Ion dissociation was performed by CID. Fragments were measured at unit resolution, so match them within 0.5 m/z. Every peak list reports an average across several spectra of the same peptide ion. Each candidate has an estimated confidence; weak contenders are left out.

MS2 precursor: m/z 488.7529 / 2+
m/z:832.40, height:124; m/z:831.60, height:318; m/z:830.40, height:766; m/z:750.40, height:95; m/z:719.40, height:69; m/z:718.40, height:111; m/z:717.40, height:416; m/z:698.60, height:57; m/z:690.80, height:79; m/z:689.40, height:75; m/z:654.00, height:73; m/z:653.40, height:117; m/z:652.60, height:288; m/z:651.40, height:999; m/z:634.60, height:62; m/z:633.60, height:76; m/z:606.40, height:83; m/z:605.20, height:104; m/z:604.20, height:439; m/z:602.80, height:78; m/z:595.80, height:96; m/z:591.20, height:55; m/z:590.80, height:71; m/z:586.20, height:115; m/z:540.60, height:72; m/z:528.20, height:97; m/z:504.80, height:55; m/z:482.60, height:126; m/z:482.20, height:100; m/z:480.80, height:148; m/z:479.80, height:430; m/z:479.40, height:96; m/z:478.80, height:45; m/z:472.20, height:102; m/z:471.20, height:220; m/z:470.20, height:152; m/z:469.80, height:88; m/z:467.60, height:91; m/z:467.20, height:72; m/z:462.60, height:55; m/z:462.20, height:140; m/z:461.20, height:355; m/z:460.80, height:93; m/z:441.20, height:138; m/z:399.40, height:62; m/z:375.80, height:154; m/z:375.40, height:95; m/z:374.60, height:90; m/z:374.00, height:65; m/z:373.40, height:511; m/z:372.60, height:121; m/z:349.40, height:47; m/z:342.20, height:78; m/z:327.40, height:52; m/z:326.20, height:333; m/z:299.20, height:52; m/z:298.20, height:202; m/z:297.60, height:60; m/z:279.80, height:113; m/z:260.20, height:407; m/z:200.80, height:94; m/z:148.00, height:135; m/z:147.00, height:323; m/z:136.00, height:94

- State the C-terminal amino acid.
  Lysine, symbol K.

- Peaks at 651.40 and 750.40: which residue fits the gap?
  For a gap of 99.00, the match is valine (V), with residue mass 99.07.

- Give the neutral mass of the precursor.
  975.491 Da, where the mass equals 2 times (m/z − 1.00728).

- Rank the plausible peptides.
  1. Q[Gln->pyro-Glu]DVYDLLK, firm

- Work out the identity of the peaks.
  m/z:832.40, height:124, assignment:unknown; m/z:831.60, height:318, assignment:b7 13C; m/z:830.40, height:766, assignment:b7; m/z:750.40, height:95, assignment:y6; m/z:719.40, height:69, assignment:unknown; m/z:718.40, height:111, assignment:b6 13C; m/z:717.40, height:416, assignment:b6; m/z:698.60, height:57, assignment:unknown; m/z:690.80, height:79, assignment:unknown; m/z:689.40, height:75, assignment:a6; m/z:654.00, height:73, assignment:unknown; m/z:653.40, height:117, assignment:unknown; m/z:652.60, height:288, assignment:y5 13C; m/z:651.40, height:999, assignment:y5; m/z:634.60, height:62, assignment:unknown; m/z:633.60, height:76, assignment:unknown; m/z:606.40, height:83, assignment:unknown; m/z:605.20, height:104, assignment:b5 13C; m/z:604.20, height:439, assignment:b5; m/z:602.80, height:78, assignment:unknown; m/z:595.80, height:96, assignment:unknown; m/z:591.20, height:55, assignment:unknown; m/z:590.80, height:71, assignment:unknown; m/z:586.20, height:115, assignment:b5-H2O; m/z:540.60, height:72, assignment:unknown; m/z:528.20, height:97, assignment:unknown; m/z:504.80, height:55, assignment:unknown; m/z:482.60, height:126, assignment:unknown; m/z:482.20, height:100, assignment:unknown; m/z:480.80, height:148, assignment:unknown; m/z:479.80, height:430, assignment:precursor-H2O^2+; m/z:479.40, height:96, assignment:unknown; m/z:478.80, height:45, assignment:unknown; m/z:472.20, height:102, assignment:unknown; m/z:471.20, height:220, assignment:b4-H2O; m/z:470.20, height:152, assignment:unknown; m/z:469.80, height:88, assignment:unknown; m/z:467.60, height:91, assignment:unknown; m/z:467.20, height:72, assignment:unknown; m/z:462.60, height:55, assignment:unknown; m/z:462.20, height:140, assignment:unknown; m/z:461.20, height:355, assignment:unknown; m/z:460.80, height:93, assignment:unknown; m/z:441.20, height:138, assignment:unknown; m/z:399.40, height:62, assignment:unknown; m/z:375.80, height:154, assignment:y6^2+; m/z:375.40, height:95, assignment:unknown; m/z:374.60, height:90, assignment:unknown; m/z:374.00, height:65, assignment:unknown; m/z:373.40, height:511, assignment:y3; m/z:372.60, height:121, assignment:unknown; m/z:349.40, height:47, assignment:unknown; m/z:342.20, height:78, assignment:unknown; m/z:327.40, height:52, assignment:unknown; m/z:326.20, height:333, assignment:b3; m/z:299.20, height:52, assignment:unknown; m/z:298.20, height:202, assignment:a3; m/z:297.60, height:60, assignment:unknown; m/z:279.80, height:113, assignment:unknown; m/z:260.20, height:407, assignment:y2; m/z:200.80, height:94, assignment:unknown; m/z:148.00, height:135, assignment:unknown; m/z:147.00, height:323, assignment:y1; m/z:136.00, height:94, assignment:immonium Y